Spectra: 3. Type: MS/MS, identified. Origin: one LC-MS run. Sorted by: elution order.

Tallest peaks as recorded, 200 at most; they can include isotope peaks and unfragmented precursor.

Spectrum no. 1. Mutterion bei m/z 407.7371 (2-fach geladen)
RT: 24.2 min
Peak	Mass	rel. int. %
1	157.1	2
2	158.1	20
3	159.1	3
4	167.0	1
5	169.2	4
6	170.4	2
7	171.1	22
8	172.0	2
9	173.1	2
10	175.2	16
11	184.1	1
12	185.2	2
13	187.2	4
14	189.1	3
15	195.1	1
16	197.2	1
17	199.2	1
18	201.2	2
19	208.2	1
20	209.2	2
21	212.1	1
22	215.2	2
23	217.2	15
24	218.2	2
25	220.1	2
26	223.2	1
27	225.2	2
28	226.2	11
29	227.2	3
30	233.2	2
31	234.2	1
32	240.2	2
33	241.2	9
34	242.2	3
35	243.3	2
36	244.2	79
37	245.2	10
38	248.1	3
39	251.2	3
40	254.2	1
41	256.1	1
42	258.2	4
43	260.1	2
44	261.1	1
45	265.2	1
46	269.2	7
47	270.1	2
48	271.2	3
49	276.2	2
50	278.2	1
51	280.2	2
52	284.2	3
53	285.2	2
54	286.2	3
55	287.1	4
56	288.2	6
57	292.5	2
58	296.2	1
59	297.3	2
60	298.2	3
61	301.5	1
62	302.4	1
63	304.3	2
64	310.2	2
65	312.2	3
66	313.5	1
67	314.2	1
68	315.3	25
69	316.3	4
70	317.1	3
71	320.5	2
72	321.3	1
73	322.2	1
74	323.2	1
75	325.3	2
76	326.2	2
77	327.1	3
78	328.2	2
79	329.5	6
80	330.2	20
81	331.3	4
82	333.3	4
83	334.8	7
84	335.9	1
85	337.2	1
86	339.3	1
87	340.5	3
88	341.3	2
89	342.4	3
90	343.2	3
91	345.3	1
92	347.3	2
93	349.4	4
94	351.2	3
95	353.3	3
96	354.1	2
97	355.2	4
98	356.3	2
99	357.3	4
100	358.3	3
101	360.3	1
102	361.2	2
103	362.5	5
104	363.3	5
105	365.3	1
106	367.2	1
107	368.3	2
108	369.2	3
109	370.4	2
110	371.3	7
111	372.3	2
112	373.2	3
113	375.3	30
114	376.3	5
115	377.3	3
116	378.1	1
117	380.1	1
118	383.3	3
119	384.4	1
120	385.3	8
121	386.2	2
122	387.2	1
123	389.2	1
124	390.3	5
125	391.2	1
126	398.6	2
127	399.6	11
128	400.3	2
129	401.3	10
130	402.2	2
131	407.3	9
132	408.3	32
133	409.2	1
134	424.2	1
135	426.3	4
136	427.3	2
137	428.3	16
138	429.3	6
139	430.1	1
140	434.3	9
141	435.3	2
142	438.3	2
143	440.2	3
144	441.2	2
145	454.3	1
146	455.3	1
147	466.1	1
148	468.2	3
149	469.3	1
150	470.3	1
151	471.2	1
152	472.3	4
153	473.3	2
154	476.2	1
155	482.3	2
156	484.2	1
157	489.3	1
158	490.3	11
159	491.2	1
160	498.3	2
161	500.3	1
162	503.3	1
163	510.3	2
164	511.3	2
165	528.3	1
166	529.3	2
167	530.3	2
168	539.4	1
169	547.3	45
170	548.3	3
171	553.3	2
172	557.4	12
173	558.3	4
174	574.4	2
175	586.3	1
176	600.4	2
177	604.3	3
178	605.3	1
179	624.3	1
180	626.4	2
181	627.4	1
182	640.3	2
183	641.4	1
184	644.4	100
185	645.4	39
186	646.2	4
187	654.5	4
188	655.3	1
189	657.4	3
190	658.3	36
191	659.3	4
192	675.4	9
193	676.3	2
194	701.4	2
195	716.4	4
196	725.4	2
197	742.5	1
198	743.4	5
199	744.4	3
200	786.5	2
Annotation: 244.2 [y2], 315.3 [y3], 428.3 [y4], 557.4 [y5], 644.4 [y6], 743.4 [y7], 171.1 [b2], 258.2 [b3], 226.2 [y2-H2O], 298.2 [y3-NH3], 626.4 [y6-H2O], 240.2 [b3-H2O], 241.2 [b3-NH3], 369.2 [b4-H2O], 429.3 [y4 isotope], 558.3 [y5 isotope], 645.4 [y6 isotope], 744.4 [y7 isotope]
Candidates:
1) AVSEIAPK (prob. 0.95)
Modified residues: none
Mass error: +0.0 ppm
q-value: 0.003
Measured neutral mass: 813.460 Da

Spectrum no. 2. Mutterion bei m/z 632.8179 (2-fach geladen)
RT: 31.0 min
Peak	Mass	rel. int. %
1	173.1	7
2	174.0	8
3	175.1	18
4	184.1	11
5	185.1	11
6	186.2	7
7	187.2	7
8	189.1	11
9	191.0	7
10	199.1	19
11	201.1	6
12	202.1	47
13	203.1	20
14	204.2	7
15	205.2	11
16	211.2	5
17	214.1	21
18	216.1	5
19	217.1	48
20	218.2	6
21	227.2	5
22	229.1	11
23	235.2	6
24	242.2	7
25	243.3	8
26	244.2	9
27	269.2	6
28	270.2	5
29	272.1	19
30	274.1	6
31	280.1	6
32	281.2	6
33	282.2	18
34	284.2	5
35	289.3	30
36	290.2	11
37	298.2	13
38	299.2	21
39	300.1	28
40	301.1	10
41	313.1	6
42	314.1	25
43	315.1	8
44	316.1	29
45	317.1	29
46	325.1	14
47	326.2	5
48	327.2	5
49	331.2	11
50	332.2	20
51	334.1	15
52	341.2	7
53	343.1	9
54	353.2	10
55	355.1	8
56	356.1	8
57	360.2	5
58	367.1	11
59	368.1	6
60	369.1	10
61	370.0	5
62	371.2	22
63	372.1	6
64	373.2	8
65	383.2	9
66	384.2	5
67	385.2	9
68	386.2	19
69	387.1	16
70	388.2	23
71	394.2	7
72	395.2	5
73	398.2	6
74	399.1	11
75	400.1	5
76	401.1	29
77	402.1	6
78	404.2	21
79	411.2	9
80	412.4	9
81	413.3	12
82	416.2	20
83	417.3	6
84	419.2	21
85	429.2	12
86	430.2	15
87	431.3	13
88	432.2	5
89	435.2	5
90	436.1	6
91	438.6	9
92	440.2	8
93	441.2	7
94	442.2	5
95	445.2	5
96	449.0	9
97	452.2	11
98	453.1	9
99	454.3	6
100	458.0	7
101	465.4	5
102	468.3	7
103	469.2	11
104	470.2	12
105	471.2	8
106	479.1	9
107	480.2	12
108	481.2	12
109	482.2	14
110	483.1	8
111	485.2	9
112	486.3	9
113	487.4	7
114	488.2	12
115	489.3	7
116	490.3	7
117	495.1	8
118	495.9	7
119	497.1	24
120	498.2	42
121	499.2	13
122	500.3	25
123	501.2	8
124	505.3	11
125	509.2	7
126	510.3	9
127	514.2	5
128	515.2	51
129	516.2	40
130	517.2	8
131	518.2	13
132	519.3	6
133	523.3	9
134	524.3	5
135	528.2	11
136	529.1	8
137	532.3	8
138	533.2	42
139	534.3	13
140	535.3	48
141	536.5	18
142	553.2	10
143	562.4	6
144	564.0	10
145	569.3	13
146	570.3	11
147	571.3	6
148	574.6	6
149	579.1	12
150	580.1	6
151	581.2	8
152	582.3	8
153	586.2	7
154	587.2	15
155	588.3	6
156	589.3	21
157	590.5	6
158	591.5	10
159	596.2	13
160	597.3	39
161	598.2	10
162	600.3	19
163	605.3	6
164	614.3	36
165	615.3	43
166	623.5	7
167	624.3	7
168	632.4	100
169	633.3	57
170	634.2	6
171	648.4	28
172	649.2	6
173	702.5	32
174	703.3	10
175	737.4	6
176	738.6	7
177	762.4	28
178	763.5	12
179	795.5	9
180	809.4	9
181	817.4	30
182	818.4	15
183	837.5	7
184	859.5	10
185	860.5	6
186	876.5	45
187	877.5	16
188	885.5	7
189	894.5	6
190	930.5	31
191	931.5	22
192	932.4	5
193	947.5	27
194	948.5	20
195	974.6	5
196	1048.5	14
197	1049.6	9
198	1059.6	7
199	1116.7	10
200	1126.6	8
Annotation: 175.1 [y1], 289.3 [y2], 388.2 [y3], 535.3 [y4], 648.4 [y5], 762.4 [y6], 876.5 [y7], 947.5 [y8], 1048.5 [y9], 217.1 [b2], 199.1 [b2-H2O], 300.1 [b3-H2O], 371.2 [b4-H2O], 485.2 [b5-H2O], 189.1 [a2], 859.5 [y7-NH3 or b8-H2O], 372.1 [b4-H2O isotope], 536.5 [y4 isotope], 649.2 [y5 isotope], 763.5 [y6 isotope], 877.5 [y7 isotope], 948.5 [y8 isotope], 1049.6 [y9 isotope]
Candidates:
1) DTTANNLFVNR (prob. 0.99)
Modified residues: none
Mass error: +0.4 ppm
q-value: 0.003
Measured neutral mass: 1263.621 Da

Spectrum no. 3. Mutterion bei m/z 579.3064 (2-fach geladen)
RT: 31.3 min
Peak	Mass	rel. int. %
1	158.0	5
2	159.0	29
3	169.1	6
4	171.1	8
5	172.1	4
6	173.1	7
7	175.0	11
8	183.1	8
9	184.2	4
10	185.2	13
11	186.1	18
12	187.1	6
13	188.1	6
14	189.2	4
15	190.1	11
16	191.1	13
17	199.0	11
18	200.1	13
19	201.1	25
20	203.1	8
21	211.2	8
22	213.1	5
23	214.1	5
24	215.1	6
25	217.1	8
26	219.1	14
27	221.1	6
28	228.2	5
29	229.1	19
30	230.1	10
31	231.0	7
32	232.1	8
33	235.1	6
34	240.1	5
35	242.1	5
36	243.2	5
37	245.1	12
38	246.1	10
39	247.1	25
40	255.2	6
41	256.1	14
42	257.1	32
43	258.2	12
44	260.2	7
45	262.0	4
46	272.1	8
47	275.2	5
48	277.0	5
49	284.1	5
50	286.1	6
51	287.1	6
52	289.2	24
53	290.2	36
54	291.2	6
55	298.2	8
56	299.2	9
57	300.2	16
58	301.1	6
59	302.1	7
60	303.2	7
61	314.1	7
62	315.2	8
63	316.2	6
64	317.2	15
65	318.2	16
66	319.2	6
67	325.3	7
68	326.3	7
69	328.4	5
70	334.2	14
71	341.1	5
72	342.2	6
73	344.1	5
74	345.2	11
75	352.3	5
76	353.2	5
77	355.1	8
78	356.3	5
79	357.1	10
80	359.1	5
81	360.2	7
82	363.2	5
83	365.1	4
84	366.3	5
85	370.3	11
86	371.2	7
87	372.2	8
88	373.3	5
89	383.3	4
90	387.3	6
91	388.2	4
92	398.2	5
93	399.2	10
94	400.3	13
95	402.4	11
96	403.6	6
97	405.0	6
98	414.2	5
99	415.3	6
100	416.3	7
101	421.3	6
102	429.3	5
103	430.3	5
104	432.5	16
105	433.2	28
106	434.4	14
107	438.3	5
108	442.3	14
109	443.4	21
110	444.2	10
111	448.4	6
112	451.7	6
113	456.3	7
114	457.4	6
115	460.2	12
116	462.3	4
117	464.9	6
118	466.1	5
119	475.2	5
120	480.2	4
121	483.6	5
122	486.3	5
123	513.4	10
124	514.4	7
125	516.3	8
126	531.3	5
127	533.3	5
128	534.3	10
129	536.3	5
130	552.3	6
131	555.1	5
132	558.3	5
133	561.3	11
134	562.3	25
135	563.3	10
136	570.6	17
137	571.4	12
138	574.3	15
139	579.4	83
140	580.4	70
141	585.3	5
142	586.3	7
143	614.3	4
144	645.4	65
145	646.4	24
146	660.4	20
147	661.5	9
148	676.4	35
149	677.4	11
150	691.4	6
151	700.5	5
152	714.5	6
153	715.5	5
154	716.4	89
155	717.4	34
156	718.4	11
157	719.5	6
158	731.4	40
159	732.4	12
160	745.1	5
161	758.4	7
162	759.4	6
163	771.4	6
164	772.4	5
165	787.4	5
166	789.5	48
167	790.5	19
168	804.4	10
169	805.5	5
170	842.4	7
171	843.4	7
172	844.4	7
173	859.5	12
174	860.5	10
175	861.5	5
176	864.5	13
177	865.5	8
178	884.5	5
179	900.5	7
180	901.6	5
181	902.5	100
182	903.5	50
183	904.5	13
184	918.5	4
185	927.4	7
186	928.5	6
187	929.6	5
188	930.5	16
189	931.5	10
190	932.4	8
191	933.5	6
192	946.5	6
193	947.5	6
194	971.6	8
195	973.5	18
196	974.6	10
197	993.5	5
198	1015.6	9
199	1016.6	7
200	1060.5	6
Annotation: 175.0 [y1], 345.2 [y3], 460.2 [y4], 574.3 [y5], 645.4 [y6], 716.4 [y7], 902.5 [y8], 1015.6 [y9], 256.1 [b3], 442.3 [b4], 513.4 [b5], 229.1 [y2-NH3], 570.6 [precursor-H2O++], 159.0 [imm. W], 646.4 [y6 isotope], 717.4 [y7 isotope], 903.5 [y8 isotope], 1016.6 [y9 isotope]
Candidates:
1) AAIWAANDVAR (prob. 0.99)
Modified residues: none
Mass error: -0.6 ppm
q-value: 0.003
Measured neutral mass: 1156.598 Da

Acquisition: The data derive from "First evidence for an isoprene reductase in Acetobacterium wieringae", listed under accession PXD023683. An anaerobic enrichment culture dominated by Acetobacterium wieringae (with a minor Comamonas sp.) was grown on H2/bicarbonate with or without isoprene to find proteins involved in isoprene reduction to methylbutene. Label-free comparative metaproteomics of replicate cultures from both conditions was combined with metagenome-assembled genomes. Recorded for this sample: organism: enrichment culture (Acetobacterium wieringae and Comamonas sp.); material: cells; medium: H2/bicarbonate minimal medium; treatment: no isoprene; time: 10 days. Peptides were generated by digestion with trypsin. Instrument = Orbitrap Fusion Lumos; fragmentation = HCD. MS2 resolution: low (0.5 m/z tolerance).